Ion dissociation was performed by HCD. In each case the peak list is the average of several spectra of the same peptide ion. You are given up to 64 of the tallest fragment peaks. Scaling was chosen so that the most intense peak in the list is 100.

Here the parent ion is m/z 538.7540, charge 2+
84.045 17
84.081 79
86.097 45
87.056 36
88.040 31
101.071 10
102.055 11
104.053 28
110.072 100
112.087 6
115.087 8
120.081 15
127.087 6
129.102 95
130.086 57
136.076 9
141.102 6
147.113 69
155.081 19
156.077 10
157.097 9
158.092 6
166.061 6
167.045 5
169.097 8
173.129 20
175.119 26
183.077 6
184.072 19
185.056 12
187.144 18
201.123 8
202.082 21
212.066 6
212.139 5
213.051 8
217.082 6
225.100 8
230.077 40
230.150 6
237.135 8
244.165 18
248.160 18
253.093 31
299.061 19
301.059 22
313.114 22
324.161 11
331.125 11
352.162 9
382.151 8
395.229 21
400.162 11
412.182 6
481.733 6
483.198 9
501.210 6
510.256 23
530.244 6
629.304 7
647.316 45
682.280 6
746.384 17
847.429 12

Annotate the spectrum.
immonium K-17 (84.081); a1 (87.056); immonium D (88.040); immonium H (110.072); immonium F (120.081); y1-18 (129.102); y1-17 (130.086); y1 (147.113); int. TV-28 (173.129); int. TV (201.123); a2 (202.082); b2-18 (212.066); b2-17 (213.051); int. DT (217.082); int. HD-28 (225.100); b2 (230.077); y2-18 (230.150); int. VH (237.135); y2 (248.160); int. HD (253.093); b3-18 (313.114); y5^2 (324.161); b3 (331.125); int. VHD (352.162); y3 (395.229); int. HDF (400.162); b4-18 (412.182); y8^2 (481.733); int. HDFT (501.210); y4 (510.256); parent-17^2 (530.244); y5-18 (629.304); y5 (647.316); b6 (682.280); y6 (746.384); y7 (847.429)

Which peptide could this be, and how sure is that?
NDTVHDFTK
Estimated confidence: confident, 99%

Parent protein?
Cytosol non-specific dipeptidase (pepD, P15288), residues 85 to 93.